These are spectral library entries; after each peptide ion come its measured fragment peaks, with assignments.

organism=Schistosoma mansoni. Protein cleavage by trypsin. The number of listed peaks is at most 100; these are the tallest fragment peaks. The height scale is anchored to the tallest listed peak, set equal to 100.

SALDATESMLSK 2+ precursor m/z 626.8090
87.056 9
87.100 6
102.055 2 Imm-E
104.053 3 Imm-M
110.071 3
111.676 1
112.635 1
120.081 11
121.454 2
129.102 16 y(1)-H2O
130.087 3 y(1)-NH3
131.081 66 a(2)
136.076 8
140.142 2
146.618 2
146.694 2
147.113 11 y(1)
157.097 2
157.133 13 int(AL-CO)
159.076 55 b(2)
160.312 2
170.933 1
173.092 3 int(AT)
174.472 1
175.119 2
183.113 5 int(LS-H2O)
185.129 6 int(AL)
187.072 3 int(DA)
196.259 2
201.123 13 int(LS)
216.134 2 y(2)-H2O
219.080 4 int(SM)
227.139 8
229.118 27 int(LD)
231.098 2 int(TE)
234.145 25 y(2)
237.135 2
256.094 2
270.108 3
272.161 11 b(3)
300.120 4 int(TES-H2O)
300.156 9 int(ALD)
318.130 2 int(TES)
327.131 4
329.219 3 y(3)-H2O
330.113 3
332.163 3 int(SML)
338.183 2
345.142 2
347.229 16 y(3)
347.446 2
369.178 2 b(4)-H2O
374.053 2
387.187 4 b(4)
393.418 5
393.447 10
449.170 2 int(TESM)
478.272 11 y(4)
506.273 5
519.263 2
565.301 31 y(5)
599.214 5
617.223 5
620.874 3
635.238 4
676.331 4 y(6)-H2O
694.343 26 y(6)
748.320 5
766.388 7
795.391 52 y(7)
848.419 10 y(8)-H2O
866.429 69 y(8)
963.447 16 y(9)-H2O
969.998 4
981.457 100 y(9)
1094.539 20 y(10)
1123.244 4
Confidence: 99%

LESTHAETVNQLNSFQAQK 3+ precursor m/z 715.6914
157.108 2
173.128 4 int(TV-CO)
174.087 2
175.119 28
183.149 4
197.128 2
199.668 2
200.102 6 int(QA)
201.123 2 int(TV)
209.056 3
209.103 2 int(HA)
214.118 3 int(VN)
215.139 18 a(2)
226.082 11
228.134 2 int(LN)
235.107 5 int(SF)
240.134 5
243.109 16 int(NQ)
243.134 18 b(2)
257.161 18 y(2)-H2O
258.145 13 y(2)-NH3
275.171 9 y(2)
276.134 4 int(FQ)
293.160 5
310.149 3 int(THA)
312.156 2 b(3)-H2O
315.165 2 int(TVN)
326.145 5 int(STH)
328.196 5 y(3)-H2O
332.123 3
338.145 3 int(HAE)
342.177 2 int(VNQ)
346.209 26 y(3)
349.149 5 int(NSF)
356.191 3 int(NQL)
357.248 5
363.164 2 int(SFQ)
366.175 2
368.229 11
372.156 13
397.181 2 int(STHA)
415.196 3
443.193 25
456.255 6 y(4)-H2O
457.137 2
457.238 8 y(4)-NH3
474.267 15 y(4)
477.208 5 int(NSFQ)
491.261 2
514.266 3
526.224 7
531.217 2
540.276 5 a(5)
542.258 6
548.246 3
568.268 8 b(5)
609.260 6
621.337 18 y(5)
627.269 6
639.308 18 b(6)
641.306 2
655.264 6
659.278 2
698.356 3
708.370 39 y(6)
738.302 6
743.392 2
745.675 2
768.351 28 b(7)
804.399 2 y(7)-H2O
805.387 17 y(7)-NH3
806.379 6
814.432 2
822.411 100 y(7)
824.407 6
826.368 2
833.365 3
837.370 3
840.378 6
841.396 5
851.388 39 b(8)-H2O
855.384 3
869.400 42 b(8)
918.467 11 y(8)-NH3
924.443 2
932.439 2
935.495 32 y(8)
950.462 17 b(9)-H2O
951.443 6
968.461 20 b(9)
969.445 10
1046.521 4 y(9)-NH3
1082.514 26 b(10)
1099.524 2
1166.545 2
1177.591 4 y(10)
1193.527 7 b(11)-NH3
1210.553 20 b(11)
1601.081 3
1633.532 3
Confidence: 99%

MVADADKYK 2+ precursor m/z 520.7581
72.080 15 Imm-V
73.047 5
74.060 2
84.045 2
84.081 19 Imm-K-NH3
86.097 35
91.057 8
102.055 2
104.053 37 Imm-M
106.049 1
110.071 5
120.081 2
129.102 54 y(1)-H2O
130.086 5 y(1)-NH3
136.075 5 Imm-Y
141.065 2
143.118 4
147.113 8 y(1)
149.023 2
149.044 6
155.118 2
158.099 42
159.076 4
167.055 21
169.060 3
171.112 3
173.128 8
175.118 8
183.112 1
186.094 1
187.071 16
201.123 1
203.121 100 a(2)
205.115 2
209.091 1
223.062 3
226.043 1
226.118 11
231.115 15 b(2)
240.095 3
241.092 1
244.128 11
247.143 3
254.148 2
258.108 4 int(ADA)
281.049 2
283.051 2
286.139 2 int(VAD)
292.164 3 y(2)-H2O
297.155 3
300.061 33
301.058 18
302.098 3 int(DAD)
310.140 1
310.175 9 y(2)
315.165 3 int(ADK)
335.102 4
344.976 6
346.973 7
359.027 3
361.026 3
373.134 9 int(ADAD)
405.699 1 y(7)++
407.192 1 int(DKY)
416.030 4
420.259 1 y(3)-H2O
431.235 10
438.203 1
438.270 10 y(3)
449.076 2
460.215 2
477.180 5
478.229 4 int(ADKY)
483.215 1
501.227 2
546.260 5
553.297 3 y(4)
560.292 4
563.093 3
575.245 1
584.266 2
593.253 2
597.114 40
603.293 2
624.335 11 y(5)
636.292 3
643.315 51
646.281 4
664.291 12
690.945 9
719.049 5
722.351 1
723.340 3
739.361 6 y(6)
740.367 62
763.358 1
792.381 2 y(7)-H2O
810.396 30 y(7)
909.469 3 y(8)
910.457 2
Confidence: 99%

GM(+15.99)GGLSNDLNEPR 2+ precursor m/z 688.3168
99.785 4
101.071 6
110.072 6
112.087 5 Imm-R-NH3
112.645 4
113.071 5
114.103 4
120.081 5
124.039 44
129.102 7
136.076 6
141.066 4 b(2)-CH4SO
143.118 3 int(GL-CO)
147.113 4
147.128 3
171.112 3 int(GL)
175.119 13 y(1)
188.038 14
192.309 2
192.741 3
200.260 3
205.065 5 b(2)
212.068 3
218.503 3
229.093 10
235.119 3
238.082 3
238.329 3
244.166 5
255.145 8 y(2)-NH3
269.907 3
272.172 49 y(2)
303.526 6
319.109 3 b(4)
340.198 4
341.219 15
354.139 3
367.594 3
368.194 16 b(5)-CH4SO
379.492 3
395.498 5
395.548 6
395.587 8
395.623 10
395.655 12
395.681 7
401.213 4 y(3)
404.197 8
412.696 3
465.215 3
491.737 4
501.212 8 b(6)-H2O
515.259 19 y(4)
559.472 5
582.183 4
610.260 5
628.343 26 y(5)
743.369 12 y(6)
826.850 5
857.409 31 y(7)
927.431 7
944.443 100 y(8)
1057.534 7 y(9)
1113.489 6
1114.545 14 y(10)
1171.572 72 y(11)
1215.635 7
Confidence: 99%

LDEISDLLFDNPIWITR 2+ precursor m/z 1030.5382
158.092 1 y(1)-NH3
175.118 12 y(1)
183.113 6
183.149 2 int(PI-CO)
197.129 5 int(IT-H2O)
199.180 3 int(LL-CO)
201.123 11 a(2)
211.144 4 int(PI)
212.102 1 int(NP)
215.139 6 int(IT)
217.082 2 int(DE-CO)
217.133 5
219.148 1
225.123 3 int(EI-H2O)
227.176 4 int(LL)
228.134 1
229.118 38 b(2)
233.163 1 int(LF-CO)
243.133 5 int(EI)
245.076 16 int(DE)
245.128 4
259.139 5 y(2)-NH3
261.160 1 int(LF)
263.101 1 int(FD)
276.166 11 y(2)
297.183 1
298.142 7 int(ISD-H2O)
300.171 1 int(IW)
312.155 4
316.150 16 int(ISD)
317.175 3
325.187 2 int(NPI)
330.165 5 a(3)
340.150 4 b(3)-H2O
342.202 4 int(DLL)
358.160 46 b(3)
377.143 1 int(FDN)
383.227 1
384.213 1
389.249 14 y(3)
397.222 3 int(PIW)
400.170 2
401.237 2
409.168 2
411.222 1
425.238 1
426.223 4
427.182 8
429.234 9 int(ISDL)
431.182 1
440.215 2 int(DNPI)
443.251 5 a(4)
445.194 6 int(DEIS)
471.247 9 b(4)
489.267 1 int(DLLF)
490.225 1 int(LFDN)
502.208 1
510.299 1
513.270 2
524.195 1
526.254 1
539.303 2
540.263 2 b(5)-H2O
541.277 2
542.208 5
554.290 2
558.288 7
560.216 6
570.253 3
575.330 24 y(4)
588.279 1
609.286 1
627.298 1
628.284 2
637.286 1
655.291 7 b(6)-H2O
673.303 13 b(6)
688.414 1 y(5)
741.366 3
760.390 1
768.377 2 b(7)-H2O
785.466 26 y(6)
786.483 11
882.477 8 y(7)-NH3
883.491 2
899.508 97 y(7)
921.469 2
997.507 1 y(8)-NH3
998.537 2
1000.544 2
1014.536 35 y(8)
1161.601 100 y(9)
1274.692 72 y(10)
1387.770 27 y(11)
1502.789 12 y(12)
1573.797 2
1589.834 51 y(13)
1591.823 12
1702.926 2 y(14)
1703.898 4
Confidence: 99%

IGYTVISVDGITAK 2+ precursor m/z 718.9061
101.072 3
110.072 6
112.628 2
120.081 17
129.102 16 y(1)-H2O
130.086 3 y(1)-NH3
136.076 100 Imm-Y
143.118 7 a(2)
147.113 9 y(1)
155.118 2
158.092 2
169.133 4
170.060 5
171.113 5 b(2)
173.129 8
175.119 12
183.113 2
183.150 3
185.165 3 int(VI-CO)
187.108 2 int(SV)
193.097 3 int(GY-CO)
197.129 2 int(IT-H2O)
201.123 6 y(2)-NH3
211.144 5
213.087 2
213.160 3 int(VI)
215.139 2 int(IT)
218.150 2 y(2)
221.093 2 int(GY)
225.161 2
237.124 3 int(YT-CO)
240.135 2
247.108 6 int(YT-H2O)
249.160 23
258.146 3
265.119 7 int(YT)
274.187 28
277.155 7
283.145 7
298.156 5
304.129 13 int(GYT-H2O)
317.176 5
319.198 16 y(3)
322.141 8 int(GYT)
334.177 2 b(3)
339.207 2
346.178 3
353.219 5
375.204 3
378.204 2
389.242 2
399.704 2
399.746 2
399.780 2
399.806 2
403.198 12
417.215 6 b(4)-H2O
421.209 2 int(GYTV)
423.222 2
432.282 2 y(4)
435.226 2 b(4)
444.249 2
454.230 2
458.224 2
478.231 2
485.259 2
488.291 3
489.303 15 y(5)
506.297 2
512.212 2
516.283 3 b(5)-H2O
524.282 5
537.273 2
545.303 4
555.277 2
604.332 14 y(6)
650.359 3
669.321 7
692.372 8
703.400 7 y(7)
772.419 2 y(8)-H2O
780.355 4
788.223 2
790.430 44 y(8)
855.438 13
866.465 8
903.515 52 y(9)
949.446 8
967.521 3
971.460 3
1002.582 14 y(10)
1016.591 11
1058.506 9
1062.590 5
1103.630 13 y(11)
1158.544 3
1159.545 17
1160.531 3
1265.637 3
1323.719 3 y(13)
Confidence: 99%